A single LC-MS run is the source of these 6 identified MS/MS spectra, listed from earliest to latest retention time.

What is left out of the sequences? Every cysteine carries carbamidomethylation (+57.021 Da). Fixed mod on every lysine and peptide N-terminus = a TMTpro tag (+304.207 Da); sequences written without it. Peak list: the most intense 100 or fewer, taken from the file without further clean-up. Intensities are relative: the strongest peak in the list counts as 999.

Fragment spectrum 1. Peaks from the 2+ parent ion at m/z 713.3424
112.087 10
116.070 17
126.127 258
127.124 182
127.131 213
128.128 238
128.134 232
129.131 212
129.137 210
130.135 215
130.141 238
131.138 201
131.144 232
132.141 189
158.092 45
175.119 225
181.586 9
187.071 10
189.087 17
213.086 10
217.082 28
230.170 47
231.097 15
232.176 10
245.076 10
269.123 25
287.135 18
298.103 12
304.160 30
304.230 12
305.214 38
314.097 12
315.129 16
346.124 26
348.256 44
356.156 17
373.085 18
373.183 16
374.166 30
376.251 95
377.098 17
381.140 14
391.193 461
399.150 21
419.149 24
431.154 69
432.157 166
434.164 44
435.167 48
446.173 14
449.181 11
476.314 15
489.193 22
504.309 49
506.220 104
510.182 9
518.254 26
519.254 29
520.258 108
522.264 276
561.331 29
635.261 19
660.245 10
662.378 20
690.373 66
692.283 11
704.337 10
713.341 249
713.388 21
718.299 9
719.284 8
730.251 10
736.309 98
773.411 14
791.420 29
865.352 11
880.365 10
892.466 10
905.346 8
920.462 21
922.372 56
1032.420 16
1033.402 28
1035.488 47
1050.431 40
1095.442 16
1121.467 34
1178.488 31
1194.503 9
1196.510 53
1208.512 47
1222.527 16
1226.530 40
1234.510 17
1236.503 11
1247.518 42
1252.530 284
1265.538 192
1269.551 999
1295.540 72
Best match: AQGETEDSER [99%]
Mods: only the fixed ones | Cleavages seen: 9 of 9 | Protein match: Mediator of RNA polymerase II transcription subunit 1 (Med1, Q925J9) | Taxon: Mus musculus | Precursor neutral mass: 1424.670 Da | Order not fixed by the main ion series: none
Assignments:
391.193	y3
126.127	reporter
713.341	precursor++
128.128	reporter
130.141	reporter
128.134	reporter
131.144	reporter
175.119	y1
130.135	reporter
127.131	reporter
129.131	reporter
129.137	reporter
131.138	reporter
132.141	reporter
127.124	reporter
506.220	y4
736.309	y6
376.251	b1
690.373	b4
922.372	y8
504.309	b2
1035.488	b7
158.092	y1-NH3
348.256	a1
1050.431	y9
305.214	intact tag
374.166	y3-NH3
304.160	y2
791.420	b5
561.331	b3
1033.402	y9-NH3
346.124	int TED
489.193	y4-NH3
920.462	b6
662.378	a4
635.261	y5
287.135	y2-NH3
315.129	int QGE
373.183	y3-H2O
1032.420	y9-H2O
476.314	a2
773.411	b5-H2O
865.352	y7
704.337	precursor-H2O++
112.087	imm R-NH3
892.466	a6
718.299	y6-H2O
719.284	y6-NH3
905.346	y8-NH3

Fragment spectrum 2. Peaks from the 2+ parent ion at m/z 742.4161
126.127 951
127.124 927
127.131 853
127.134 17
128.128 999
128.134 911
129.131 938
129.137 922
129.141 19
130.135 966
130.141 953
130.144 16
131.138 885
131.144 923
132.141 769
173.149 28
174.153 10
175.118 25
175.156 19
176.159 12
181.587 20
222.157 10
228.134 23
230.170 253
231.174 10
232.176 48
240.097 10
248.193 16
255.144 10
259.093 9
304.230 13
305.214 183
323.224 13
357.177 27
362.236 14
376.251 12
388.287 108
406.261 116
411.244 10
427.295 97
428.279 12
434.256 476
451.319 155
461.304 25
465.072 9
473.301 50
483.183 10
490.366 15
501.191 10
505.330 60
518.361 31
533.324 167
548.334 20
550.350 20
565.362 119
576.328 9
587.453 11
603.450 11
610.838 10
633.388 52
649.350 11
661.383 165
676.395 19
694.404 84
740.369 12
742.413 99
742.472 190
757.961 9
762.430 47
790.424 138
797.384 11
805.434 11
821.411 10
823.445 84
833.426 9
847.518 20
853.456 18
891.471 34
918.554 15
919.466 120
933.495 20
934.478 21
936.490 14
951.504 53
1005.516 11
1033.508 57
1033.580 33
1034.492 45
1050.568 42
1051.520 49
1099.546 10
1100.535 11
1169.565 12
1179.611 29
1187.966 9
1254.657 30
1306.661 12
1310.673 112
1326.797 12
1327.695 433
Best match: EVQEENK [99%]
Mods: only the fixed ones | Cleavages seen: 6 of 6 | Precursor neutral mass: 1482.818 Da | Order not fixed by the main ion series: none
Assignments:
128.128	reporter
130.135	reporter
130.141	reporter
126.127	reporter
129.131	reporter
127.124	reporter
131.144	reporter
129.137	reporter
128.134	reporter
131.138	reporter
127.131	reporter
132.141	reporter
434.256	b1
305.214	intact tag
533.324	b2
661.383	b3
451.319	y1
790.424	b4
919.466	b5
565.362	y2
406.261	a1
742.413	precursor++
823.445	y4
694.404	y3
505.330	a2
1033.508	b6
951.504	y5
633.388	a3
762.430	a4
1050.568	y6
891.471	a5
357.177	int VQE
228.134	int VQ
934.478	y5-NH3
548.334	y2-NH3
933.495	y5-H2O
129.141	reporter
676.395	y3-H2O
127.134	reporter
130.144	reporter
1005.516	a6
805.434	y4-H2O
501.191	int QEEN
259.093	int EE

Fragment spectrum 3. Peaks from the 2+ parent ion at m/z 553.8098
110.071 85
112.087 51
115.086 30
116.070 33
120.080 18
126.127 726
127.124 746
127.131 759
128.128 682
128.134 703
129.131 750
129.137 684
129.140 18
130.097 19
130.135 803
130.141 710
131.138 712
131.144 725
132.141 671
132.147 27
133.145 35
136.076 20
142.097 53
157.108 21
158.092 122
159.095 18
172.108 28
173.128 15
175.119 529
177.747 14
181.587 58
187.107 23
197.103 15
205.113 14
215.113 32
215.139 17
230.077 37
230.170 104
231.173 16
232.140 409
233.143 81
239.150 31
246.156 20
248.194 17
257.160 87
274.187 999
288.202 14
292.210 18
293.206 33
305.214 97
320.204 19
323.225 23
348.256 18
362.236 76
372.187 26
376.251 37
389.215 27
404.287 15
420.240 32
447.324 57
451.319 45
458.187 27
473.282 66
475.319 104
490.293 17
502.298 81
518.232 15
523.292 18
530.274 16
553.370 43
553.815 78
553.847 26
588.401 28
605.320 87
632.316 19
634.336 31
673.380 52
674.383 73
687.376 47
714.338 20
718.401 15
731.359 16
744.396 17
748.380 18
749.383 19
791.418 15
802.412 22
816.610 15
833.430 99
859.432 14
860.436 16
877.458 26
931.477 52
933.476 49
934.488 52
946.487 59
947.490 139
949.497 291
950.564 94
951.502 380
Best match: ANDLDVR [98%]
Mods: only the fixed ones | Cleavages seen: 6 of 6 | Protein match: Transcription factor EB (Tfeb, Q9R210) | Taxon: Mus musculus | Precursor neutral mass: 1105.605 Da | Order not fixed by the main ion series: none
Assignments:
274.187	y2
130.135	reporter
127.131	reporter
129.131	reporter
127.124	reporter
126.127	reporter
131.144	reporter
131.138	reporter
130.141	reporter
128.134	reporter
129.137	reporter
128.128	reporter
132.141	reporter
175.119	y1
158.092	y1-NH3
833.430	b5
305.214	intact tag
257.160	y2-NH3
605.320	b3
502.298	y4
112.087	imm R-NH3
376.251	b1
133.145	reporter
458.187	int NDLD
389.215	y3
132.147	reporter
372.187	y3-NH3
157.108	y1-H2O
714.338	y6-NH3
129.140	reporter
159.095	y1-NH3 iso1
348.256	a1
490.293	b2
718.401	b4
Another precursor seems to contribute: DVDNALR/2 at m/z 553.81, with y2 288.202, y4 473.282, b3 634.336, y6 687.376, b4 748.380

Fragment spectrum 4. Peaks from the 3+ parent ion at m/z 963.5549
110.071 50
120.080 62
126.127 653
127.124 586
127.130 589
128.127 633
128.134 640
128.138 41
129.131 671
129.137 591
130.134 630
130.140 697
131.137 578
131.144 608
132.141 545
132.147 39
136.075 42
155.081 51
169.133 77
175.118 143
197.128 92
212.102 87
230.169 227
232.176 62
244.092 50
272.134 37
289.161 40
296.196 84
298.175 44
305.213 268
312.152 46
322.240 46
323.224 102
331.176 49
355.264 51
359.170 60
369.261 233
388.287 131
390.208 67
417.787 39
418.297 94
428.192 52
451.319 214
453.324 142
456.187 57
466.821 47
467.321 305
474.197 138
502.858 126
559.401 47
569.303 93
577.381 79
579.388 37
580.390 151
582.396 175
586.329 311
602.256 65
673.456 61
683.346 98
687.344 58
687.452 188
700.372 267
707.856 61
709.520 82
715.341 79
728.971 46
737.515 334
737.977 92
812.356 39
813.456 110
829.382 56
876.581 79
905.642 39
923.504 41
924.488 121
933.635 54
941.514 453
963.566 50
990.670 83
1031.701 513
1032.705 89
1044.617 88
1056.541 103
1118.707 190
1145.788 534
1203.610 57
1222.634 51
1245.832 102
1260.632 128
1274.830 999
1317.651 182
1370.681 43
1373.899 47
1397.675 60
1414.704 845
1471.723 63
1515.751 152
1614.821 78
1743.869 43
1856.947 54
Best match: KPVVLEVTPGGFDQINPVTNR [99%]
Mods: only the fixed ones | Cleavages seen: 19 of 20 | Protein match: DnaJ heat shock protein family (Hsp40) member C13 (Dnajc13, D4AFX7) | Taxon: Mus musculus | Precursor neutral mass: 2887.643 Da | Order not fixed by the main ion series: P17-V18
Assignments:
1274.830	b6
1414.704	y13
130.140	reporter
129.131	reporter
126.127	reporter
128.134	reporter
128.127	reporter
130.134	reporter
131.144	reporter
129.137	reporter
127.130	reporter
127.124	reporter
131.137	reporter
132.141	reporter
1145.788	b5
941.514	y8
737.515	b1
586.329	y5
467.321	b3++
305.213	intact tag
700.372	y6
369.261	b1++
687.452	b7++
1317.651	y12
1515.751	y14
175.118	y1
474.197	int PGGFD
1260.632	y11
924.488	y8-NH3
813.456	y7
1056.541	y9
683.346	y6-NH3
569.303	y5-NH3
197.128	int PV
737.977	b8++
212.102	int NP
296.196	int PVV
709.520	a1
1614.821	y15
169.133	int PV-CO
390.208	y3
602.256	int PGGFDQ
120.080	imm F
707.856	y13++
359.170	int PGGF
1397.675	y13-NH3
1203.610	y10
1856.947	y17
933.635	b3
155.081	int PG
244.092	int DQ
1373.899	b7
728.971	b8-H2O++
298.175	int VTP
1743.869	y16
128.138	reporter
923.504	y8-H2O
289.161	y2
132.147	reporter
417.787	b2++
905.642	a3
272.134	y2-NH3

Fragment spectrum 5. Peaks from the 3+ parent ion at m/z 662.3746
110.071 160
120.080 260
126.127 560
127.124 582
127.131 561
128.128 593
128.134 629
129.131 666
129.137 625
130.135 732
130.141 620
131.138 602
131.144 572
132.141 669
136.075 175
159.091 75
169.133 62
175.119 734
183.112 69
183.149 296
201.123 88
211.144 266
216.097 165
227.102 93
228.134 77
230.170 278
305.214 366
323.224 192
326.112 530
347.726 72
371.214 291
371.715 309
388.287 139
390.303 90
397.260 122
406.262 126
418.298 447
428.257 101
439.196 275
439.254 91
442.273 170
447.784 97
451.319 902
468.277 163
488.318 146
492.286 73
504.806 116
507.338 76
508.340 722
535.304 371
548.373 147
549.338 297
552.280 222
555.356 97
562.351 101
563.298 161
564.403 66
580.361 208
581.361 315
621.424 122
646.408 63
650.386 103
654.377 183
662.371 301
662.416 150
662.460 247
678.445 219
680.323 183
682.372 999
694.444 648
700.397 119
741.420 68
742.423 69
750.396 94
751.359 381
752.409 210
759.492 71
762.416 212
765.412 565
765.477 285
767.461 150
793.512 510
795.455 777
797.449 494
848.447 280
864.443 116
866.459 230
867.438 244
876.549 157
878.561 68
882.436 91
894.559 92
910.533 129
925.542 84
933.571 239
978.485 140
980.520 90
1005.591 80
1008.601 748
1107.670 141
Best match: TEFIPLLDGDEK [99%]
Mods: only the fixed ones | Cleavages seen: 9 of 11 | Protein match: Microtubule-associated protein 4 (Map4, P27546) | Taxon: Mus musculus | Precursor neutral mass: 1984.102 Da | Order not fixed by the main ion series: P5-L6, G9-D10
Assignments:
682.372	b3
451.319	y1
795.455	b4
130.135	reporter
132.141	reporter
129.131	reporter
128.134	reporter
129.137	reporter
130.141	reporter
131.138	reporter
128.128	reporter
127.124	reporter
131.144	reporter
127.131	reporter
126.127	reporter
535.304	b2
305.214	intact tag
662.371	precursor+++
120.080	imm F
867.438	y5
752.409	y4
580.361	y2
654.377	a3
767.461	a4
406.262	b1
562.351	y2-H2O
439.254	int PLLD
980.520	y6
1005.591	b6
Another precursor seems to contribute: DMEALNVLPPDVLTR/3 at m/z 663.03, with y1 175.119, y4 488.318, b3 680.323, y6 700.397, b4 751.359, y7 797.449, b5 864.443, y8 910.533, b6 978.485

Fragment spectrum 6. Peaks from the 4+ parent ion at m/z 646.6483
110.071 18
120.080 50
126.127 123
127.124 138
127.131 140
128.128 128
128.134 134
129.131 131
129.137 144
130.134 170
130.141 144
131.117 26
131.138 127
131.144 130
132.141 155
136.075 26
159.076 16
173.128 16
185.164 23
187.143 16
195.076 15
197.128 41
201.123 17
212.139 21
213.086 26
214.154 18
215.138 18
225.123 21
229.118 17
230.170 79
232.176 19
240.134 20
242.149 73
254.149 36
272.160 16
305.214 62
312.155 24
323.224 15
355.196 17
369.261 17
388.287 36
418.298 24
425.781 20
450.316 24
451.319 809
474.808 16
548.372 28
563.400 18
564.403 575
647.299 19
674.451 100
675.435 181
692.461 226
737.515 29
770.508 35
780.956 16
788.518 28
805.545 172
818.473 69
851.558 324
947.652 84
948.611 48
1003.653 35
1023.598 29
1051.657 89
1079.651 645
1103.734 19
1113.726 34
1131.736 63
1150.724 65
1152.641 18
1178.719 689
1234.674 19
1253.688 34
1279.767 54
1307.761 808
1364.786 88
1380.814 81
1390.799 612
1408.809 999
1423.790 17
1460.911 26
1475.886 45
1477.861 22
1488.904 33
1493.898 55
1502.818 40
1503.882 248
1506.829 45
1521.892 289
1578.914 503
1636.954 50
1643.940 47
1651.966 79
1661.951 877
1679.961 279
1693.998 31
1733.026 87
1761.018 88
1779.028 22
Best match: KNPMVETLGTVLQLK [99%]
Mods: only the fixed ones | Cleavages seen: 14 of 14 | Protein match: Tyrosine-protein phosphatase non-receptor type 11 (Ptpn11, P35235) | Taxon: Mus musculus | Precursor neutral mass: 2582.564 Da | Order not fixed by the main ion series: none
Assignments:
1408.809	b7
1661.951	b10-H2O
451.319	y1
1307.761	b6
1178.719	b5
1079.651	b4
1390.799	b7-H2O
564.403	y2
1578.914	b9
851.558	b2
1521.892	b8
1679.961	b10
1503.882	b8-H2O
692.461	y3
675.435	y3-NH3
805.545	y4
130.134	reporter
132.141	reporter
130.141	reporter
129.137	reporter
127.131	reporter
127.124	reporter
128.134	reporter
129.131	reporter
131.144	reporter
128.128	reporter
131.138	reporter
126.127	reporter
674.451	y3-H2O
1051.657	a4
1761.018	b11-H2O
1733.026	y13
1380.814	a7
1651.966	a10
242.149	int LQ
1150.724	a5
305.214	intact tag
1493.898	a8
1279.767	a6
948.611	b3
197.128	int TL-H2O
254.149	int TLG-H2O
737.515	b1
788.518	y4-NH3
1779.028	b11
215.138	int TL
214.154	int LQ-CO
229.118	int VE
201.123	int TV
369.261	b1++
187.143	int TL-CO
780.956	b9-H2O++
272.160	int TLG
474.808	b3++
159.076	int GT
173.128	int TV-CO

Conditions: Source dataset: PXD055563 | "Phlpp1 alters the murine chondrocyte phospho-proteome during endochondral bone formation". Sample organism: Mus musculus. The sample: material: chondrocytes; extract: total protein (unenriched); fraction: 02. Proteins were cut into peptides with trypsin. Run on Orbitrap Fusion Lumos.